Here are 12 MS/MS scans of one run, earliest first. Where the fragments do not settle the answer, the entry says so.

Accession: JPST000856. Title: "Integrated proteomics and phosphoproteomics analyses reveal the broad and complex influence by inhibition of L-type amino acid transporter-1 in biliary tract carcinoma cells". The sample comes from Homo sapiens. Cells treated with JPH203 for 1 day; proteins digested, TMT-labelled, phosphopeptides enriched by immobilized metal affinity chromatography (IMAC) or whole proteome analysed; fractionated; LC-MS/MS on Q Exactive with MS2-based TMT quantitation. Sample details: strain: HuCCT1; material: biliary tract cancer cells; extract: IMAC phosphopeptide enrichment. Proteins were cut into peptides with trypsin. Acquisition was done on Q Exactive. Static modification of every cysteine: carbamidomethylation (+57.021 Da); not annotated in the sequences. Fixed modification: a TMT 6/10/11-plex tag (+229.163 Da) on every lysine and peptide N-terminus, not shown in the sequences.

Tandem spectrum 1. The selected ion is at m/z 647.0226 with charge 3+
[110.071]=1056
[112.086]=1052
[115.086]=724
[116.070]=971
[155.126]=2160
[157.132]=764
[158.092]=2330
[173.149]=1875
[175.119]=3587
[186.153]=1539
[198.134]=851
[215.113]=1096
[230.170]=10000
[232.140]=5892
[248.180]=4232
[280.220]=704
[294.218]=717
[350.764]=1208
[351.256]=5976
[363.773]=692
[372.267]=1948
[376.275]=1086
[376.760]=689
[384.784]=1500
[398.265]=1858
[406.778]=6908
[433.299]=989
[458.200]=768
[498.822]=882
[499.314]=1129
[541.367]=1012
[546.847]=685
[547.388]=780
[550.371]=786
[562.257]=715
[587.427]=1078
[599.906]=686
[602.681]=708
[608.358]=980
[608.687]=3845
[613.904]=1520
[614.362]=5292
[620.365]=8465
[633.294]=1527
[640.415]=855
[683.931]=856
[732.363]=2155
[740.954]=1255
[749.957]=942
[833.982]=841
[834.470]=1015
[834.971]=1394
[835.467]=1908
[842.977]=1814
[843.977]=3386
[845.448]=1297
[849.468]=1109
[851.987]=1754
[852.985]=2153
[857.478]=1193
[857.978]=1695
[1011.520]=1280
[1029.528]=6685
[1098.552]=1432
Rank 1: KRSPSIVAS(ph)NQ(deam)GR
Chance of being right: 75%
Close rivals: KRS(ph)PSIVASNQGR via the M+1 peak - 15%
Annotated peaks (best match): 175.119 = y1+, 232.140 = y2+, 587.427 = b1+, 294.218 = b1++, 372.267 = b2++, 613.904 = b7++, 158.092 = y1-NH3+, 215.113 = y2-NH3+, 458.200 = y4-NH3+, 1011.520 = y10-H3PO4+, 1098.552 = y11-H3PO4+, 406.778 = b3-H2O++, 498.822 = b5-H2O++, 499.314 = b5-NH3++, 640.415 = b8-H2O++, 683.931 = b9-H3PO4++, 740.954 = b10-H3PO4++, 833.982 = b12-H3PO4++, 614.362 = prec-H3PO4+++, 112.086 = R-NH3 immonium, 230.170 = tag ion

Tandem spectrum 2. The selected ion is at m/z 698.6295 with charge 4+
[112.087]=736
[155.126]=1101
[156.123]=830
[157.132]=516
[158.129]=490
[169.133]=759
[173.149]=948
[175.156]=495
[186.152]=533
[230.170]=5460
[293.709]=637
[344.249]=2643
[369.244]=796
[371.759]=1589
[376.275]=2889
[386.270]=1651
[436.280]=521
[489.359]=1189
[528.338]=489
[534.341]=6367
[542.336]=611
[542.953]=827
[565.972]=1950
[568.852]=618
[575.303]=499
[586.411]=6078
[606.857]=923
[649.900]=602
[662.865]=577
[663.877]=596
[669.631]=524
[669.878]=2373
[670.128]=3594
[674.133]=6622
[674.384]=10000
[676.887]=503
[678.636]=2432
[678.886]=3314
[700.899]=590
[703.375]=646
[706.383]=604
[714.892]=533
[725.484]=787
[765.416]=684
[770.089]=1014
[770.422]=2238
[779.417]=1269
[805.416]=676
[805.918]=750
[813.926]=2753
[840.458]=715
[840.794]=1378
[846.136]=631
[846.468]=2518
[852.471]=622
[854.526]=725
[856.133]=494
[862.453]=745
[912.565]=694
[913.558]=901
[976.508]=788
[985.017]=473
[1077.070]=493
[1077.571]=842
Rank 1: RPN(deam)KQEES(ph)ESPVERPLK
Chance of being right: 60%
Close rivals: RPNKQ(deam)EES(ph)ESPVERPLK - 30%
Annotated peaks (best match): 376.275 = y1+, 489.359 = y2+, 586.411 = y3+, 293.709 = y3++, 371.759 = y4++, 436.280 = y5++, 534.341 = y7++, 386.270 = b1+, 542.336 = b5++, 606.857 = b6++, 725.484 = y4-NH3+, 854.526 = y5-NH3+, 568.852 = y8-H2O++, 676.887 = y10-H3PO4++, 662.865 = b7-NH3++, 813.926 = b10-H3PO4++, 862.453 = b11-H3PO4++, 976.508 = b13-H3PO4++, 674.133 = prec-H3PO4++++, 112.087 = R-NH3 immonium, 230.170 = tag ion, 674.384 = prec-H3PO4++++ iso1

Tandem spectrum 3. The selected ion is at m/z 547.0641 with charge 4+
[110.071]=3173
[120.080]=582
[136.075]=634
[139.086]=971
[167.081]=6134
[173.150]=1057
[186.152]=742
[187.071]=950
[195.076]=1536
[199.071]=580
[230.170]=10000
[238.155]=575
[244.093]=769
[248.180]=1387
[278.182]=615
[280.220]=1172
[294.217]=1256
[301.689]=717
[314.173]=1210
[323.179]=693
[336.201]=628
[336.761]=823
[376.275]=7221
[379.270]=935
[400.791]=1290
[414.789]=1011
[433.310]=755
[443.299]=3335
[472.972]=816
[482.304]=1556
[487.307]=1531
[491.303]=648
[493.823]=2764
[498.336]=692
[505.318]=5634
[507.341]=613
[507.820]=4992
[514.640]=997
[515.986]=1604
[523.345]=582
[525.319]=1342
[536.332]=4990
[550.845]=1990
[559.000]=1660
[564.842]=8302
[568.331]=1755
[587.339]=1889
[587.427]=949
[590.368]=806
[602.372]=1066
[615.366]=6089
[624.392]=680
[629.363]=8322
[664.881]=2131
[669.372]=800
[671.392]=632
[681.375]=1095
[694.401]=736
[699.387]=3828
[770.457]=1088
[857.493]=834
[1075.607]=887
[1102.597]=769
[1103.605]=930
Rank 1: KLGAGEGGEASVS(-h2o)PEK
Chance of being right: 75%
Close rivals: KLGAGEGGEAS(-h2o)VSPEK - 10%
Too few site-determining ions to place the modification firmly.
Annotated peaks (best match): 376.275 = y1+, 505.318 = y2+, 602.372 = y3+, 301.689 = y3++, 671.392 = y4+, 336.201 = y4++, 770.457 = y5+, 857.493 = y6+, 587.427 = b1+, 294.217 = b1++, 379.270 = b3++, 414.789 = b4++, 443.299 = b5++, 507.820 = b6++, 536.332 = b7++, 564.842 = b8++, 629.363 = b9++, 664.881 = b10++, 487.307 = y2-H2O+, 699.387 = b11-H2O++, 139.086 = internal S(-h2o)P-CO, 167.081 = internal S(-h2o)P, 187.071 = internal GE, 244.093 = internal GEG, 230.170 = tag ion

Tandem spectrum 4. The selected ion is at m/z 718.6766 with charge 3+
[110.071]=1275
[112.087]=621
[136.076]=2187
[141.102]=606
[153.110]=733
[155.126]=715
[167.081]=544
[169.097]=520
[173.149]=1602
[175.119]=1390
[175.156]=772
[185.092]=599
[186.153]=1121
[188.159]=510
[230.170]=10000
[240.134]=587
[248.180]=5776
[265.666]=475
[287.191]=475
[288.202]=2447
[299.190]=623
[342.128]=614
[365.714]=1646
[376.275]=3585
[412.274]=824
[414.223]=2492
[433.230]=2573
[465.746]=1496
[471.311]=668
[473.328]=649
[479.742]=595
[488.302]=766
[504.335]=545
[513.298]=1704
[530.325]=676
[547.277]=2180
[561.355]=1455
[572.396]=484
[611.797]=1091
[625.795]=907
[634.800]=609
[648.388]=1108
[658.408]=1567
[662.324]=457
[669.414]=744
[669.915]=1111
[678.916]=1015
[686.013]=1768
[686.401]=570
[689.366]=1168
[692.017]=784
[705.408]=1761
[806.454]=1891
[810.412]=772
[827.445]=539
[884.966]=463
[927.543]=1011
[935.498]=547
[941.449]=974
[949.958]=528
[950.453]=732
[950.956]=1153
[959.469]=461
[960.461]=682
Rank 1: GSRPMS(ph)MYETGSGQK
Chance of being right: 99%
Annotated peaks: 376.275 = y1+, 504.335 = y2+, 561.355 = y3+, 648.388 = y4+, 705.408 = y5+, 806.454 = y6+, 935.498 = y7+, 287.191 = b1+, 530.325 = b3+, 265.666 = b3++, 513.298 = b3-NH3+, 827.445 = b6-H3PO4+, 414.223 = b6-H3PO4++, 479.742 = b7-H3PO4++, 625.795 = b9-H3PO4++, 686.013 = prec-H3PO4+++, 112.087 = R-NH3 immonium, 136.076 = Y immonium, 230.170 = tag ion

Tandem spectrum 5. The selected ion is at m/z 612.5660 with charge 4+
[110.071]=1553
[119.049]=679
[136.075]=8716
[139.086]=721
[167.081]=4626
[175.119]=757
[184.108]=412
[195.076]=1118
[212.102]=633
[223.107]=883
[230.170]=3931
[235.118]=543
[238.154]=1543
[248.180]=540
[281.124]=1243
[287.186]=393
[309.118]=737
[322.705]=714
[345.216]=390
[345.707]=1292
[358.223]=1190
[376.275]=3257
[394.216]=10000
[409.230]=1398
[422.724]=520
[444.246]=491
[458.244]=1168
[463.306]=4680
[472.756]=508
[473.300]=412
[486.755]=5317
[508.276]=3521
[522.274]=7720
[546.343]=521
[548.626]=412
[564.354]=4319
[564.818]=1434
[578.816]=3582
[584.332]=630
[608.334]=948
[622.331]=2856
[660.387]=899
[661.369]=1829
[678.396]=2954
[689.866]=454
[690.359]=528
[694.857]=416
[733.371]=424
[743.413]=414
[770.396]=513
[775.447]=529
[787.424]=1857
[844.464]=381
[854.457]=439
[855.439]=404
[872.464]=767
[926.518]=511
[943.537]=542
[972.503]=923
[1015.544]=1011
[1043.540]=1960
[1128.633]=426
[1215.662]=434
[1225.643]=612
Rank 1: RSQAN(deam)GAGALS(ph)YVSPNTSK
Chance of being right: 85%
Annotated peaks: 376.275 = y1+, 463.306 = y2+, 564.354 = y3+, 678.396 = y4+, 775.447 = y5+, 473.300 = b2+, 787.424 = b5+, 394.216 = b5++, 422.724 = b6++, 458.244 = b7++, 972.503 = b8+, 486.755 = b8++, 1043.540 = b9+, 522.274 = b9++, 578.816 = b10++, 546.343 = y3-H2O+, 660.387 = y4-H2O+, 661.369 = y4-NH3+, 943.537 = y7-H2O+, 584.332 = b3-NH3+, 770.396 = b5-NH3+, 1225.643 = b11-H3PO4+, 694.857 = b12-H3PO4++, 1015.544 = a9+, 184.108 = internal PN-CO, 212.102 = internal PN, 136.075 = Y immonium, 230.170 = tag ion

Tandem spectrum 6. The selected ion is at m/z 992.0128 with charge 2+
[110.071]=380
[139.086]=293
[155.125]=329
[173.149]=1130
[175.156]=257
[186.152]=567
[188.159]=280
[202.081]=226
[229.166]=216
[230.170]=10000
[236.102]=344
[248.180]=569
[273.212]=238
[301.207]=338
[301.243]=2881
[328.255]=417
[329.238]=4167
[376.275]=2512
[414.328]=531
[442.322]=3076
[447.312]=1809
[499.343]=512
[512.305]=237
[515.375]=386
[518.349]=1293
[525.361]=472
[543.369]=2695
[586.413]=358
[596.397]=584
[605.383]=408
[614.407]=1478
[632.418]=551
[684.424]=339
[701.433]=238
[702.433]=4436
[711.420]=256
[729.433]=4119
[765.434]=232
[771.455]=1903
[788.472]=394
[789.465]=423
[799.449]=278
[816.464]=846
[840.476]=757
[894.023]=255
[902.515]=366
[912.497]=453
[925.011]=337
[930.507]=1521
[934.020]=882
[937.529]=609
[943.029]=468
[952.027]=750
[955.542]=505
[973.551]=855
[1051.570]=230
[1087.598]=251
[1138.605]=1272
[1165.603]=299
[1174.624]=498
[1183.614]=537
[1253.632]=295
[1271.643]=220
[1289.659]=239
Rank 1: VLTAN(deam)S(ph)NPSSPSAAK
Chance of being right: 90%
Annotated peaks: 376.275 = y1+, 447.312 = y2+, 518.349 = y3+, 605.383 = y4+, 702.433 = y5+, 789.465 = y6+, 973.551 = y8+, 1087.598 = y9+, 329.238 = b1+, 442.322 = b2+, 543.369 = b3+, 614.407 = b4+, 729.433 = b5+, 684.424 = y5-H2O+, 771.455 = y6-H2O+, 955.542 = y8-H2O+, 1271.643 = y11-H3PO4+, 525.361 = b3-H2O+, 596.397 = b4-H2O+, 711.420 = b5-H2O+, 912.497 = b7-H3PO4+, 1183.614 = b10-H3PO4+, 301.243 = a1+, 414.328 = a2+, 515.375 = a3+, 586.413 = a4+, 701.433 = a5+, 943.029 = prec-H3PO4++, 230.170 = tag ion

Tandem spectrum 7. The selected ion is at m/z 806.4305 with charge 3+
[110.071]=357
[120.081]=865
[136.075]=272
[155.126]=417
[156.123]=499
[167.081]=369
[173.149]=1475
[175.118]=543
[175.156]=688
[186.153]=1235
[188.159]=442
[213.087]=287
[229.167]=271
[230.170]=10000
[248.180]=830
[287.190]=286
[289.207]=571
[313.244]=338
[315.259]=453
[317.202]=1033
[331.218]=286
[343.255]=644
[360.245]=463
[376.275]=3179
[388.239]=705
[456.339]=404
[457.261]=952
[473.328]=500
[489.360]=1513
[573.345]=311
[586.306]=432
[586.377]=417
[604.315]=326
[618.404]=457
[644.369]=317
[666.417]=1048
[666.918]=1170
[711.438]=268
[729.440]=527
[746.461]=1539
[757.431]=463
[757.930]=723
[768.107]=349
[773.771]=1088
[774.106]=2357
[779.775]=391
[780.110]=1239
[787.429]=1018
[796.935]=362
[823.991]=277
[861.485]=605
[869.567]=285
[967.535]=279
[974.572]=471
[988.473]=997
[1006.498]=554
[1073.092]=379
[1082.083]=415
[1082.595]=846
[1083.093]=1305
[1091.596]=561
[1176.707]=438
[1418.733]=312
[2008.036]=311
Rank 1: SAS(ph)Q(deam)SSLDKLDQELK
Chance of being right: 90%
Annotated peaks: 376.275 = y1+, 489.360 = y2+, 618.404 = y3+, 746.461 = y4+, 861.485 = y5+, 974.572 = y6+, 666.417 = y7++, 823.991 = y10++, 317.202 = b1+, 388.239 = b2+, 729.440 = y4-NH3+, 457.261 = b3-H3PO4+, 586.306 = b4-H3PO4+, 988.473 = b8-H3PO4+, 787.429 = b11-H3PO4++, 289.207 = a1+, 360.245 = a2+, 773.771 = prec-H3PO4+++, 586.377 = internal LDK, 230.170 = tag ion, 666.918 = y7++ iso1, 774.106 = prec-H3PO4+++ iso1

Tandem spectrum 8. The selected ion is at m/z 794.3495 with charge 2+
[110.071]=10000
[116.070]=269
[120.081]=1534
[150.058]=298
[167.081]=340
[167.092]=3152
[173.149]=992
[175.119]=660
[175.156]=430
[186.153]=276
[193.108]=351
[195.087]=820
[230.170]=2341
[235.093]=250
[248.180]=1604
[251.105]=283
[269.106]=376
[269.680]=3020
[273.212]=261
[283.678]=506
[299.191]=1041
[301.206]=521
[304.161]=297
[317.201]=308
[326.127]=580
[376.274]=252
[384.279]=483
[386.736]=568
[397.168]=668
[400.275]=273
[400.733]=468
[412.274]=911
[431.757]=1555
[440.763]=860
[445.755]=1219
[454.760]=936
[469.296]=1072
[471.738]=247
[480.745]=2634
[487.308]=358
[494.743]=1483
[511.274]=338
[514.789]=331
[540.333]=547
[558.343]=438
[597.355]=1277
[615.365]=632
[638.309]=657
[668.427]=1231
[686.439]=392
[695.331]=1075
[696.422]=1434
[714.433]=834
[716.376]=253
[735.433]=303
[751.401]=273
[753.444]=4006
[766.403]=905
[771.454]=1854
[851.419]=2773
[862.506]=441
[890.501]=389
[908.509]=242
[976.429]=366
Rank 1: S(ph)IQGVGHMMSTM
Chance of being right: 99%
Annotated peaks: 150.058 = y1+, 251.105 = y2+, 397.168 = b1+, 638.309 = b3+, 695.331 = b4+, 851.419 = b6+, 494.743 = b7++, 412.274 = b2-H3PO4+, 540.333 = b3-H3PO4+, 597.355 = b4-H3PO4+, 696.422 = b5-H3PO4+, 753.444 = b6-H3PO4+, 890.501 = b7-H3PO4+, 445.755 = b7-H3PO4++, 511.274 = b8-H3PO4++, 167.092 = internal GH-CO, 195.087 = internal GH, 269.106 = internal HM, 326.127 = internal GHM, 110.071 = H immonium, 230.170 = tag ion

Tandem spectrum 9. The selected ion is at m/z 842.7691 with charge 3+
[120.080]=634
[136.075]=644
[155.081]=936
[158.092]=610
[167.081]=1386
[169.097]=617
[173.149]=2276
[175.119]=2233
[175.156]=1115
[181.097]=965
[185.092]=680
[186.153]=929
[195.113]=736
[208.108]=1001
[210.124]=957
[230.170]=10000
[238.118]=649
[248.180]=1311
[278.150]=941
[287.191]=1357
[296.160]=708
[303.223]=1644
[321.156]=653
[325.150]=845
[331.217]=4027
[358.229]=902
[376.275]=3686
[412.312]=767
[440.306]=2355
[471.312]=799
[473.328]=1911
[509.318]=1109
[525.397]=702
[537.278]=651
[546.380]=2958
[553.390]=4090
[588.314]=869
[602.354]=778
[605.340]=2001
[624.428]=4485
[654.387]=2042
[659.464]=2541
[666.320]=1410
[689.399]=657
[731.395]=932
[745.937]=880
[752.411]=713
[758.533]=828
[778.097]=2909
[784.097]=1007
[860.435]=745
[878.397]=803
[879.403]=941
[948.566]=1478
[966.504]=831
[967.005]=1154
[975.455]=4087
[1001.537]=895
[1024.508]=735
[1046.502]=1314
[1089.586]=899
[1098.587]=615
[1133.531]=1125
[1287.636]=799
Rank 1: PILAPSGT(ph)PPPTIPPDETFGGR
Chance of being right: 65%
Close rivals: PILAPS(ph)GTPPPTIPPDETFGGR - 20%
Too few site-determining ions to place the modification firmly.
Annotated peaks (best match): 175.119 = y1+, 537.278 = y5+, 666.320 = y6+, 878.397 = y8+, 975.455 = y9+, 440.306 = b2+, 553.390 = b3+, 624.428 = b4+, 158.092 = y1-NH3+, 325.150 = y6-NH3++, 948.566 = b8-H3PO4+, 412.312 = a2+, 525.397 = a3+, 278.150 = internal PPT-H2O, 296.160 = internal PPT, 120.080 = F immonium, 230.170 = tag ion

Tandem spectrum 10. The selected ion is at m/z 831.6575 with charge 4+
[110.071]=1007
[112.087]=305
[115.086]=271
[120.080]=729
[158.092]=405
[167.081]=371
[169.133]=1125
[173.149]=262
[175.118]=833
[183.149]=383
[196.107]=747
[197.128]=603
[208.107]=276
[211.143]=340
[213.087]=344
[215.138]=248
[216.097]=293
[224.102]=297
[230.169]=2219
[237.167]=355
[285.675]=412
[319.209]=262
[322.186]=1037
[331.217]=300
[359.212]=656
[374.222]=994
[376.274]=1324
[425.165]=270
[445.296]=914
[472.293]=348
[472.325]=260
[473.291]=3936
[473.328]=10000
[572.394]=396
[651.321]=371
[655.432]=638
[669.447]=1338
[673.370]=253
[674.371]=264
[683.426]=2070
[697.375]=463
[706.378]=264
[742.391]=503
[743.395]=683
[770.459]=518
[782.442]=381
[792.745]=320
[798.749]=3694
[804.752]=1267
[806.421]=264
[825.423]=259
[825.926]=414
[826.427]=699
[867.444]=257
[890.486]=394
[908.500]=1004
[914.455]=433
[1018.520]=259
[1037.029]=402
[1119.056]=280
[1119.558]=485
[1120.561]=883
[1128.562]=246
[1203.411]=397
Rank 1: GSVPLSS(ph)S(ph)PPATHFPDETEITNPVPK via the M+1 peak
Chance of being right: 25%
Close rivals: GSVPLSSS(ph)PPATHFPDETEIT(ph)NPVPK via the M+1 peak - 20%; GSVPLSSS(ph)PPATHFPDET(ph)EITNPVPK via the M+1 peak - 10%; GSVPLSSS(ph)PPAT(ph)HFPDETEITNPVPK via the M+1 peak - 10%
Too few site-determining ions to place the modification firmly.
Annotated peaks (best match): 376.274 = y1+, 473.328 = y2+, 237.167 = y2++, 572.394 = y3+, 669.447 = y4+, 374.222 = b2+, 473.291 = b3+, 683.426 = b5+, 770.459 = b6+, 445.296 = a3+, 655.432 = a5+, 169.133 = internal VP-CO, 183.149 = internal PL-CO, 197.128 = internal VP, 211.143 = internal PL, 213.087 = internal PD, 215.138 = internal IT, 216.097 = internal TN, 651.321 = internal PPATHF, 110.071 = H immonium, 120.080 = F immonium, 230.169 = tag ion

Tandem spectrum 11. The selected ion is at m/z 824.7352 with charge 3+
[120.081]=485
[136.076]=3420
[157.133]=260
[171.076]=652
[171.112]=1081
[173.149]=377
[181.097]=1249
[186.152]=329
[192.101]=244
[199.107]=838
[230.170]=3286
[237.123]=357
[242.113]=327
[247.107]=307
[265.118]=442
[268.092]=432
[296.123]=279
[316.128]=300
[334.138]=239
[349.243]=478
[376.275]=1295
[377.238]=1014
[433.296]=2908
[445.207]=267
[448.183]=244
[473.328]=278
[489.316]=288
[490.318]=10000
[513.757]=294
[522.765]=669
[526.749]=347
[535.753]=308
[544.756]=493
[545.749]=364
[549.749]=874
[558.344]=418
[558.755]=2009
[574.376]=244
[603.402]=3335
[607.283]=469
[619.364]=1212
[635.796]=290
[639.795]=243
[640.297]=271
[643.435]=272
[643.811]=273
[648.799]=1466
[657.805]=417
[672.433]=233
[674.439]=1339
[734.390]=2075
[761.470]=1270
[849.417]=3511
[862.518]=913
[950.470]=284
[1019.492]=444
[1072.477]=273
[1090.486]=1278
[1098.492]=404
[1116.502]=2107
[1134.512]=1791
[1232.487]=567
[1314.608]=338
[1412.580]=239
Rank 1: FLEEN(deam)S(ph)SDPTYTSSLGGK via the M+1 peak
Chance of being right: 70%
Annotated peaks: 376.275 = y1+, 433.296 = y2+, 603.402 = y4+, 377.238 = b1+, 490.318 = b2+, 619.364 = b3+, 1232.487 = b8+, 1019.492 = b7-H3PO4+, 1134.512 = b8-H3PO4+, 1412.580 = b10-H2O+, 349.243 = a1+, 171.112 = internal LG, 181.097 = internal PT-H2O, 199.107 = internal PT, 237.123 = internal TY-CO, 247.107 = internal TY-H2O, 265.118 = internal TY, 120.081 = F immonium, 136.076 = Y immonium, 230.170 = tag ion

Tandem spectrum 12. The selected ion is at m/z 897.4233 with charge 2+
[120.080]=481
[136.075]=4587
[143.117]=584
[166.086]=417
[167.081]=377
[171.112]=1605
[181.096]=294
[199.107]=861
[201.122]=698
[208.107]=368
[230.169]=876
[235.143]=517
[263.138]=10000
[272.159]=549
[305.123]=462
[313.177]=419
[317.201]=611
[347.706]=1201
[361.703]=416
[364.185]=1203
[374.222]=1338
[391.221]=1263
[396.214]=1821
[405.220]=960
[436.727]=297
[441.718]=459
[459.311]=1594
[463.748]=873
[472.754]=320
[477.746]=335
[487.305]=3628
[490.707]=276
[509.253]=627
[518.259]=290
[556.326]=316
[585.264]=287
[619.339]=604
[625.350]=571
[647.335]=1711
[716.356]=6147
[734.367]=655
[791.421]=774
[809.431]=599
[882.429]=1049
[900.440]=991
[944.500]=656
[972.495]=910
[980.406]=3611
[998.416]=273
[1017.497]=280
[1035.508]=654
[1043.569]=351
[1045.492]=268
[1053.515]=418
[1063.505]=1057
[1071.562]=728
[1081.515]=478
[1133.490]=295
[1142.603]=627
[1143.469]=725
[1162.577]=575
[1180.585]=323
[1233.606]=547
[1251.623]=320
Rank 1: SGLCS(ph)PSYVAVTPF
Chance of being right: 70%
Close rivals: SGLCSPSYVAVT(ph)PF - 20%; SGLCSPS(ph)YVAVTPF - 10%
Too few site-determining ions to place the modification firmly.
Annotated peaks (best match): 166.086 = y1+, 263.138 = y2+, 364.185 = y3+, 317.201 = b1+, 374.222 = b2+, 487.305 = b3+, 647.335 = b4+, 998.416 = b7+, 716.356 = b5-H3PO4+, 900.440 = b7-H3PO4+, 980.406 = b7-H2O+, 1063.505 = b8-H3PO4+, 1143.469 = b8-H2O+, 1162.577 = b9-H3PO4+, 1233.606 = b10-H3PO4+, 459.311 = a3+, 619.339 = a4+, 143.117 = internal GL-CO, 171.112 = internal GL, 181.096 = internal TP-H2O, 199.107 = internal TP, 201.122 = internal VT, 272.159 = internal AVT, 518.259 = internal PSYVA, 120.080 = F immonium, 136.075 = Y immonium, 230.169 = tag ion